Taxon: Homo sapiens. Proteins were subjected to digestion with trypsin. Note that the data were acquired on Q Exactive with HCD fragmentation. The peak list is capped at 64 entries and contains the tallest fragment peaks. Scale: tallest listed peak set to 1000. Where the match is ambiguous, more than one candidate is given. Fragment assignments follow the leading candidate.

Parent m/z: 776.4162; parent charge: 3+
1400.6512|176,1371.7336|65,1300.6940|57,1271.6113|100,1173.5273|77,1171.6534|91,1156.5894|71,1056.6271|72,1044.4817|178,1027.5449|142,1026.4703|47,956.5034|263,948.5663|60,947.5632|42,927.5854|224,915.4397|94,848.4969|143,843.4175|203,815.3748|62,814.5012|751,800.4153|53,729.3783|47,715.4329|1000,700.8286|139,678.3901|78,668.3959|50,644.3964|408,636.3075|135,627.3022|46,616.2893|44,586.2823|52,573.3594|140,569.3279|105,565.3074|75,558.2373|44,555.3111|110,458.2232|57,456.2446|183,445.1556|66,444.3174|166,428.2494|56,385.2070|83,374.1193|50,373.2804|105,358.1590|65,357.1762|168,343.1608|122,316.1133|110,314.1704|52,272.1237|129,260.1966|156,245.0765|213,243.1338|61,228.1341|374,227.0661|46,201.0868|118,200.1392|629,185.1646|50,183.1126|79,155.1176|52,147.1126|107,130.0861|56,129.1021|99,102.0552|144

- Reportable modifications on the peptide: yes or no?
  No, nothing to report.

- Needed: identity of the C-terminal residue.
  Residue: lysine (K).

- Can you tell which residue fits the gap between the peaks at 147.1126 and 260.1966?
  Peak-to-peak difference 113.0840; matches leucine or isoleucine (L/I), residue mass 113.0841.

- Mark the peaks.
  147.1126 is y1, 260.1966 is y2, 373.2804 is y3, 444.3174 is y4, 573.3594 is y5, 644.3964 is y6, 715.4329 is y7, 814.5012 is y8, 927.5854 is y9, 1056.6271 is y10, 1171.6534 is y11, 1300.6940 is y12, 1371.7336 is y13, 228.1341 is b2, 357.1762 is b3, 458.2232 is b4, 586.2823 is b5, 843.4175 is b7, 956.5034 is b8, 1027.5449 is b9, 1156.5894 is b10, 1271.6113 is b11, 636.3075 is b11++, 1400.6512 is b12, 700.8286 is b12++, 129.1021 is y1-H2O, 130.0861 is y1-NH3, 627.3022 is b11-H2O++, 200.1392 is a2, 201.0868 is internal AE, 227.0661 is internal ED-H2O, 243.1338 is internal LE, 245.0765 is internal ED, 272.1237 is internal AAE, 314.1704 is internal EIA, 316.1133 is internal AED, 343.1608 is internal AAEA, 358.1590 is internal DEL, 374.1193 is internal EDE, 385.2070 is internal AEAL, 445.1556 is internal AEDE, 102.0552 is immonium E

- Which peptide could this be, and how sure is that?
  1. NLETQKEIAEDELVAAEALLK - 0.99
Further peaks fit a co-eluting peptide: QGQYSPM[+15.9949]AIEEQVAVIYAGVR, charge 3, m/z 775.72; its peaks: 565.3074 is y5, 678.3901 is y6, 848.4969 is y8, 947.5632 is y9